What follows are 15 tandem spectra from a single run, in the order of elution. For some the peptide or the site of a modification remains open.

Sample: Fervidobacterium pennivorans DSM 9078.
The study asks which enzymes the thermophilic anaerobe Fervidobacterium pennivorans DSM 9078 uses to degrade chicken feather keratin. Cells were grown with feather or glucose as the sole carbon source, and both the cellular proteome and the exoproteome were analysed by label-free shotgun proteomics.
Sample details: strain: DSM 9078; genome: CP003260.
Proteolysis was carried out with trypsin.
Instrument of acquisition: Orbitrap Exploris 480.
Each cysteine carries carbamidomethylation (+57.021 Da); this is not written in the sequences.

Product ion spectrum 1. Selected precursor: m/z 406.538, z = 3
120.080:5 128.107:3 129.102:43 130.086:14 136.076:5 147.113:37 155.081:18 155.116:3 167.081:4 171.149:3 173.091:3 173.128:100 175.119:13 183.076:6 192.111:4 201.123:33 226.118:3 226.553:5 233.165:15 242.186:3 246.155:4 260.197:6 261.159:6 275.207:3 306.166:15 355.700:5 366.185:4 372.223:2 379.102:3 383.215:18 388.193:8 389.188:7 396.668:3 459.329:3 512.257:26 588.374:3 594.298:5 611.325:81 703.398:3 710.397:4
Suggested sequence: EAENADEALKK, 85%
Ions assigned:
129.102 → y1-H2O
147.113 → y1
130.086 → y1-NH3
183.076 → b2-H2O
703.398 → y6
275.207 → y2
459.329 → y4
173.091 → a2
588.374 → y5

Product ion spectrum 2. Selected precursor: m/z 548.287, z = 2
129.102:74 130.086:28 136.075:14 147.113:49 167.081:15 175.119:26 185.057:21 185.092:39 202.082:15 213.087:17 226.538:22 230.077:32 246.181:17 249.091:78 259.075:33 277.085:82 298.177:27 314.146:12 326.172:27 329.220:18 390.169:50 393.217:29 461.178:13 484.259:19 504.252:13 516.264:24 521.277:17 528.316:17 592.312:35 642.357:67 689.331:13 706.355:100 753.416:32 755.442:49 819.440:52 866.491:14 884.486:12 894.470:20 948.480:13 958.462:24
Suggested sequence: NDIYEVSKK, 65%
Ions assigned:
129.102 → y1-H2O
147.113 → y1
753.416 → y6
230.077 → b2
130.086 → y1-NH3
202.082 → a2
136.075 → immonium Y
866.491 → y7

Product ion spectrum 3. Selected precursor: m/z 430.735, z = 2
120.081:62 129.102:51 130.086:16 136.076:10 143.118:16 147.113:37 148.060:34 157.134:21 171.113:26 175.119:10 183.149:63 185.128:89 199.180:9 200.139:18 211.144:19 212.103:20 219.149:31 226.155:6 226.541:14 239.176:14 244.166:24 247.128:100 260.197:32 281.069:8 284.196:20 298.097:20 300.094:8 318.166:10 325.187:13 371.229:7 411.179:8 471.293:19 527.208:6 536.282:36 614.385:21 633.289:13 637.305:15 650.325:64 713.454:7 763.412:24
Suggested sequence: PINPYTR, 95%
Ions assigned:
650.325 → y5
183.149 → a2
536.282 → y4
763.412 → y6
211.144 → b2
325.187 → b3
175.119 → y1
136.076 → immonium Y

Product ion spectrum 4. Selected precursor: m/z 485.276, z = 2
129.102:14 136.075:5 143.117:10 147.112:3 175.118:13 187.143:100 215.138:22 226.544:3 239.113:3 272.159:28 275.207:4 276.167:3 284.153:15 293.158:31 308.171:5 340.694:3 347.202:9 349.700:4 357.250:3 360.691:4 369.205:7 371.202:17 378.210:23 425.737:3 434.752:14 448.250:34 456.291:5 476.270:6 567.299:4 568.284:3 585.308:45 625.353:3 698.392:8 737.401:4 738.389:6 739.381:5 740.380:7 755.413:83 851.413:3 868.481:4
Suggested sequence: TLGLHTATR, 99%
Ions assigned:
187.143 → a2
755.413 → y7
585.308 → y5
448.250 → y4
293.158 → y5²⁺
272.159 → b3
378.210 → y7²⁺
215.138 → b2
284.153 → y5-H2O²⁺
434.752 → y8²⁺
175.118 → y1
347.202 → y3
698.392 → y6
369.205 → y7-H2O²⁺
476.270 → precursor-H2O²⁺
738.389 → y7-NH3
308.171 → internal-GLH
567.299 → y5-H2O
737.401 → y7-H2O
349.700 → y6²⁺
568.284 → y5-NH3
239.113 → internal-HT
340.694 → y6-H2O²⁺
276.167 → y2

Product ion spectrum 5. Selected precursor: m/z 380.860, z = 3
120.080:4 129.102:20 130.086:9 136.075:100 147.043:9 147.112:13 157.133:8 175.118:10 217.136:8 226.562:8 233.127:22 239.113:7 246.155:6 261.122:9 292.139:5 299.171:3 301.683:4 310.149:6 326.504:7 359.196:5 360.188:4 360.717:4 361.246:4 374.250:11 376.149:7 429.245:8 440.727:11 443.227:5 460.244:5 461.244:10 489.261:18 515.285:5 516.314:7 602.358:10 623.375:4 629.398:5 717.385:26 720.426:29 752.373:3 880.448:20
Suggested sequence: YPYDLN(deam)KAR, 98%
Ions assigned:
136.075 → immonium Y
717.385 → y6
233.127 → a2
880.448 → y7
440.727 → y7²⁺
374.250 → y3
175.118 → y1
602.358 → y5
261.122 → b2
326.504 → y8³⁺
376.149 → internal-PYD
246.155 → y2
359.196 → y6²⁺
301.683 → y5²⁺

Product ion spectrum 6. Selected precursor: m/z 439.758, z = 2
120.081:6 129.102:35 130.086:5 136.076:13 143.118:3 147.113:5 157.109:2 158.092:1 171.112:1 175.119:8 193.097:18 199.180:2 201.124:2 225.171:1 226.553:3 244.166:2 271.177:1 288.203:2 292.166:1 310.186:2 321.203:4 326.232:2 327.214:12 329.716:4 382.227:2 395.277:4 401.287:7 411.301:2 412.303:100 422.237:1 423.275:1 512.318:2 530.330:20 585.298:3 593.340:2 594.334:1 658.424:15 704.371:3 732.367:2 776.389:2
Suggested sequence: GYKELIR, 99%
Ions assigned:
530.330 → y4
193.097 → a2
658.424 → y5
136.076 → immonium Y
175.119 → y1
401.287 → y3
329.716 → y5²⁺
321.203 → y5-NH3²⁺
512.318 → y4-H2O
288.203 → y2
157.109 → y1-H2O
271.177 → y2-NH3
158.092 → y1-NH3

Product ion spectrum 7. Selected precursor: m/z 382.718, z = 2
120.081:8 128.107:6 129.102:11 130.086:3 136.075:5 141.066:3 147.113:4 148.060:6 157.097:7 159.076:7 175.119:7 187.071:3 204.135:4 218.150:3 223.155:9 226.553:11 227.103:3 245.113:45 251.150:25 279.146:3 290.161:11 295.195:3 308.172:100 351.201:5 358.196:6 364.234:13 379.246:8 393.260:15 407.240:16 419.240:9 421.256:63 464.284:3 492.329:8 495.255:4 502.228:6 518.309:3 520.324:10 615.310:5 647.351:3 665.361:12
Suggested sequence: VGIHLPE, 99%
Ions assigned:
308.172 → internal-GIH
421.256 → internal-GIHL
245.113 → y2
407.240 → b4
364.234 → internal-IHL
665.361 → y6
129.102 → a2
520.324 → b5
379.246 → a4
492.329 → a5
157.097 → b2
358.196 → y3
148.060 → y1
495.255 → y4
227.103 → y2-H2O
647.351 → y6-H2O

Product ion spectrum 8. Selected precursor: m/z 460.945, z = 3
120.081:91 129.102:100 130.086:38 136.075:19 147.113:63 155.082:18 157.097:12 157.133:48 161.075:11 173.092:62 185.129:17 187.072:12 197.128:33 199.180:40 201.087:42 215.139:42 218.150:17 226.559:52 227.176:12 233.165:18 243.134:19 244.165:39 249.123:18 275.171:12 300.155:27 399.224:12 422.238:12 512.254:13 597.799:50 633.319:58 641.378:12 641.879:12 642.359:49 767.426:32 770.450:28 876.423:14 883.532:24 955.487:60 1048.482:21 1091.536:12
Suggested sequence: VGELVLKGEIPAR, 95%
Ions assigned:
129.102 → a2
642.359 → y6
770.450 → y7
883.532 → y8
157.097 → b2
399.224 → b4
641.879 → y12²⁺ iso1
641.378 → y12²⁺

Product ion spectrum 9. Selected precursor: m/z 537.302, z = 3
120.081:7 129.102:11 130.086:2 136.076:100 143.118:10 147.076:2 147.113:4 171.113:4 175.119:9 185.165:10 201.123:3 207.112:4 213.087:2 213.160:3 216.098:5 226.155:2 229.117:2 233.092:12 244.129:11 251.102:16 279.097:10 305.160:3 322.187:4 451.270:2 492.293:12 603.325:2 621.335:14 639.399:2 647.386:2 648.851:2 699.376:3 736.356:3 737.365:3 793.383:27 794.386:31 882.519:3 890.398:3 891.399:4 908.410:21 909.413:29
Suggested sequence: VLTGVEEPKVWKPQ, 75%
Ions assigned:
244.129 → y2
185.165 → a2
699.376 → y12²⁺
882.519 → y7
213.160 → b2
147.076 → y1
648.851 → y11²⁺

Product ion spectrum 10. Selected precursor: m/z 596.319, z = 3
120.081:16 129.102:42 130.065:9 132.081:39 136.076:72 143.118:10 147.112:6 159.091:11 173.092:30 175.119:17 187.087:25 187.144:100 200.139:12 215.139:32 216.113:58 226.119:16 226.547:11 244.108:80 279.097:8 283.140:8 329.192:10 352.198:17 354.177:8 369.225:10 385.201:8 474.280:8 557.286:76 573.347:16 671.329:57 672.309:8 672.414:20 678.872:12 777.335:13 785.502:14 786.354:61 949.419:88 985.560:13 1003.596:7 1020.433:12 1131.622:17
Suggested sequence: TLESPQGAW(diox)IVVNGKR, 85%
Ions assigned:
187.144 → a2
215.139 → b2
672.414 → y6
175.119 → y1
1131.622 → y10
573.347 → y5
785.502 → y7
678.872 → y12²⁺
159.091 → immonium W
474.280 → y4
283.140 → internal-PQG
354.177 → internal-PQGA

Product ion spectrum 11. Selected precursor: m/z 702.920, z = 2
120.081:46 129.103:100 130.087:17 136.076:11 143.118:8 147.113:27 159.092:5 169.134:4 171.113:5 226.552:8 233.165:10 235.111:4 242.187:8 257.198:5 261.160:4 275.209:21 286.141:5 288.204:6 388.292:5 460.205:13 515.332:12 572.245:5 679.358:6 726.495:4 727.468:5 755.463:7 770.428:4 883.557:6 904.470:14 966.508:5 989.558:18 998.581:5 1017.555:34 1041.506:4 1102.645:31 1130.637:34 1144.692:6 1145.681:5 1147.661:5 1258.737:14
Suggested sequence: LFDFRPGAIIKK, 99%
Ions assigned:
129.103 → y1-H2O
120.081 → immonium F
1130.637 → b10
1017.555 → b9
1102.645 → a10
147.113 → y1
275.209 → y2
989.558 → a9
130.087 → y1-NH3
1258.737 → b11
904.470 → b8
515.332 → y9²⁺
233.165 → a2
242.187 → internal-IK
1144.692 → y10
679.358 → b5
257.198 → y2-H2O
388.292 → y3
726.495 → y7
261.160 → b2

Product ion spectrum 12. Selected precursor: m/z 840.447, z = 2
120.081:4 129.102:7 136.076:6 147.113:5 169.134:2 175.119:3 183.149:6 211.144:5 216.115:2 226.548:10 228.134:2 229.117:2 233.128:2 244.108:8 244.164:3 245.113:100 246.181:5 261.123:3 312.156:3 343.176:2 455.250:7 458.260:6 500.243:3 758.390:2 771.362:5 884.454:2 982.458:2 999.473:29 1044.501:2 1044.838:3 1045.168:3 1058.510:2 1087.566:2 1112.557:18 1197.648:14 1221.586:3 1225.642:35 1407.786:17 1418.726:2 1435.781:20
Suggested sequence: RVQEEEIDILPLPE, 85%
Ions assigned:
245.113 → y2
1225.642 → b10
999.473 → b8
1435.781 → b12
1112.557 → b9
1407.786 → a12
1197.648 → a10
455.250 → y4
183.149 → internal-LP-CO
211.144 → internal-LP
771.362 → b6
500.243 → b8²⁺
228.134 → internal-VQ
229.117 → internal-ID
884.454 → b7

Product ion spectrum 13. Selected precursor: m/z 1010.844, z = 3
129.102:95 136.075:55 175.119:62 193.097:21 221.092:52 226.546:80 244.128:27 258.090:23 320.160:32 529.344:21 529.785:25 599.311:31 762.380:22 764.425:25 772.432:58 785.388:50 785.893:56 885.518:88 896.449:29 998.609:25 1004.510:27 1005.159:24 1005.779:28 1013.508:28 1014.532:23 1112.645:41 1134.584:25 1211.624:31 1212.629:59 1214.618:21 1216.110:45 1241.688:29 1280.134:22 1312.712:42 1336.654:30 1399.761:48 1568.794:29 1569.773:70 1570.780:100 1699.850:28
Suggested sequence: INDKQYLEYYGDKSAENIINELIQR selected as M+1, 99%
Ions assigned:
885.518 → y7
175.119 → y1
772.432 → y6
136.075 → immonium Y
221.092 → internal-YG
1399.761 → y12
1216.110 → y20²⁺
1312.712 → y11
1112.645 → y9
599.311 → b5
1241.688 → y10
1013.508 → y17²⁺
244.128 → internal-DK
1004.510 → b8
764.425 → y13²⁺
1134.584 → y19²⁺
998.609 → y8
762.380 → b6
1280.134 → y21²⁺
193.097 → internal-YG-CO
529.344 → y4

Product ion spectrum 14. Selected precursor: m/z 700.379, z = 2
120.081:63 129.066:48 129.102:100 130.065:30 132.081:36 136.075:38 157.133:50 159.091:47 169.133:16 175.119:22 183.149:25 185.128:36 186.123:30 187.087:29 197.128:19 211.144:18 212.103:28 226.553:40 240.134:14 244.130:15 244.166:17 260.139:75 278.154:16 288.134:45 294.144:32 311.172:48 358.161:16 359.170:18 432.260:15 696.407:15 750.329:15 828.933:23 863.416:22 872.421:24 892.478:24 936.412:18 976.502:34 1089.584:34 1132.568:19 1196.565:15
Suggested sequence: NPVILLDEIDKM, 99%
Ions assigned:
311.172 → b3
1089.584 → y9
976.502 → y8
294.144 → b3-NH3
212.103 → b2
863.416 → y7
278.154 → y2
750.329 → y6

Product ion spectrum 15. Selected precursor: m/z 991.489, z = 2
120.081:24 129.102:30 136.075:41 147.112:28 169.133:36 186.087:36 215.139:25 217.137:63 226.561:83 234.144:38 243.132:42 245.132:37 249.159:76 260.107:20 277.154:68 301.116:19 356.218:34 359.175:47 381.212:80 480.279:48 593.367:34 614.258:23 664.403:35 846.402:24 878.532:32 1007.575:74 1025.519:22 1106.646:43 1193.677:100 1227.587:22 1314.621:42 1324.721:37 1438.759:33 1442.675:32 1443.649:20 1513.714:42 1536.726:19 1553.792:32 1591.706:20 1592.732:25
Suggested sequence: YILPDSTMTIYYMLEK selected as M+1, 50%
Ions assigned:
249.159 → a2
277.154 → b2
136.075 → immonium Y
129.102 → y1-H2O
147.112 → y1
1592.732 → b13
846.402 → y6